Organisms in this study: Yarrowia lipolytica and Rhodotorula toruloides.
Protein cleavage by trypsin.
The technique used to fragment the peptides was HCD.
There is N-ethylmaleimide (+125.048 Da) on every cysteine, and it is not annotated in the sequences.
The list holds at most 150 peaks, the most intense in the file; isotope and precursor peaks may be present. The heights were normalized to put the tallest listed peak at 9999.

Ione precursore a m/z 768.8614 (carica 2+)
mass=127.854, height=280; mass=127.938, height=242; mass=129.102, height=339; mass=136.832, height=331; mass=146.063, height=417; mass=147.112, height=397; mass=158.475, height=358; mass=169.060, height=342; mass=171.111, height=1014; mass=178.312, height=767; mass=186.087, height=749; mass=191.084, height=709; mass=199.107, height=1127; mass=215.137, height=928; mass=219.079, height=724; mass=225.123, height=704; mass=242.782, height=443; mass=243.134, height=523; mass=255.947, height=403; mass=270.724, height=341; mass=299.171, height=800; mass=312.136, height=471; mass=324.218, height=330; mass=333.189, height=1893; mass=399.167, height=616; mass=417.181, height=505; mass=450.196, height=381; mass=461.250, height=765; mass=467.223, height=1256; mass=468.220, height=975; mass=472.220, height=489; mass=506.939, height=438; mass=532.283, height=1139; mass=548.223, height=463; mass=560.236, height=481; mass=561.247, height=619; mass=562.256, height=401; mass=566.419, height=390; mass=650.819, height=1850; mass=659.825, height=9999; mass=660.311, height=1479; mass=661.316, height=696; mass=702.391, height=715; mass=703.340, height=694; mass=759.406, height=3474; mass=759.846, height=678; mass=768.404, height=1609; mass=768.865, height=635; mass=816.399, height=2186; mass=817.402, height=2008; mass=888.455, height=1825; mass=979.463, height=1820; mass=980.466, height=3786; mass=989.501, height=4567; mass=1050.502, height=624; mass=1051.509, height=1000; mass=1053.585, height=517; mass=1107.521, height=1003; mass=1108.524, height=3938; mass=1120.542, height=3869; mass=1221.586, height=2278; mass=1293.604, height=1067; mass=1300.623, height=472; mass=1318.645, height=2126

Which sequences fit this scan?
MSPTMTEGGIAQWK
How sure: high, 99%

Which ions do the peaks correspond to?
129.10: y1-H2O, 147.11: y1, 171.11: int GI, 191.08: a2, 199.11: int PT, 219.08: b2, 299.17: int GGIA, 333.19: y2, 399.17: b4-H2O, 417.18: b4, 461.25: y3, 532.28: y4, 548.22: b5, 560.24: int PTMTE, 650.82: y12-H2O++, 659.83: y12++, 702.39: y6, 703.34: y13++, 759.41: y7, 759.85: precursor-H2O++, 768.87: precursor++, 888.46: y8, 989.50: y9, 1120.54: y10, 1221.59: y11, 1300.62: y12-H2O, 1318.65: y12

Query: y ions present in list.
y1, y2, y3, y4, y6, y7, y8, y9, y10, y11, y12 and y13.

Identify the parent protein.
Acetyltransferase component of pyruvate dehydrogenase complex (RHTO0S_08e01816g, A0A061B0V2, Rhodotorula toruloides), residues 132 to 145; number of other genes with the same peptide: 2.

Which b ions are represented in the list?
b2, b4 and b5.